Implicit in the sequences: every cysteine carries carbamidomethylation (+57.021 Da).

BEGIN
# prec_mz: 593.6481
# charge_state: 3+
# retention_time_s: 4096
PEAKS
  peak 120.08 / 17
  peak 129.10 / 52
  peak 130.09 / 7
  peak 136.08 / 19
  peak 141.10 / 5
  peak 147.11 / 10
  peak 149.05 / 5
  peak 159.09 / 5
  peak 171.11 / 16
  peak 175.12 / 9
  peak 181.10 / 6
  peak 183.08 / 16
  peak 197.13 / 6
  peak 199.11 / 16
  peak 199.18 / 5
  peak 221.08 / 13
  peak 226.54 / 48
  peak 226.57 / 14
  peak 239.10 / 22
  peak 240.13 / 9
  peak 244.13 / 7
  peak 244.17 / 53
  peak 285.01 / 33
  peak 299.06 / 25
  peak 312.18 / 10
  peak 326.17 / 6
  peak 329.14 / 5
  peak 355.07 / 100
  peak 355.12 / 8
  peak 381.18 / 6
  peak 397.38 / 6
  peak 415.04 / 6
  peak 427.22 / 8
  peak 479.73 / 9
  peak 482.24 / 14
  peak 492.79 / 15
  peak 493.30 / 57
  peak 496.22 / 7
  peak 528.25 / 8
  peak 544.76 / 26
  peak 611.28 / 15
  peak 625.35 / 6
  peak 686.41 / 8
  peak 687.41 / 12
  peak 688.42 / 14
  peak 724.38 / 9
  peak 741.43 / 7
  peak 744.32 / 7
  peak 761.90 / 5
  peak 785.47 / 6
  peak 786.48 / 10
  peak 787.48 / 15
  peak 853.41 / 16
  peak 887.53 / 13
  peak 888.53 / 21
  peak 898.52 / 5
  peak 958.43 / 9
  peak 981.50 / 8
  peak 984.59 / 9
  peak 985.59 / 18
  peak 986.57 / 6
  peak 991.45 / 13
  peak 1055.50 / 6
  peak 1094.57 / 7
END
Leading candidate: EKVNDVIKEIESYGR (90%)
Chemical formula: C77H127N21O27; Calculated monoisotopic mass: 1777.9210 Da; Mass error: +0.8 ppm; Matched intensity: 9%; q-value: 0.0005; Protein match: NAD-binding protein (FOMPIDRAFT_158592, S8FWU7); Residues whose order the peaks leave open: E1-I7, E9-I10, S12-G14
Peak assignments:
mz,ion
136.08,Y immonium
175.12,y1
240.13,b2-H2O
482.24,y4
611.28,y5
853.41,y7
981.50,y8

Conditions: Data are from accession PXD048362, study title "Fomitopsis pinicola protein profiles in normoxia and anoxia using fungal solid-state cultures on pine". The biological source of the sample is Fomitopsis pinicola. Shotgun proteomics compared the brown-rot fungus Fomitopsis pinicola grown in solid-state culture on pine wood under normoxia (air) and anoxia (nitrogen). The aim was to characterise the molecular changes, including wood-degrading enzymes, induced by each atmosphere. Digestion was done with trypsin. The measurements were made on Orbitrap Exploris 480.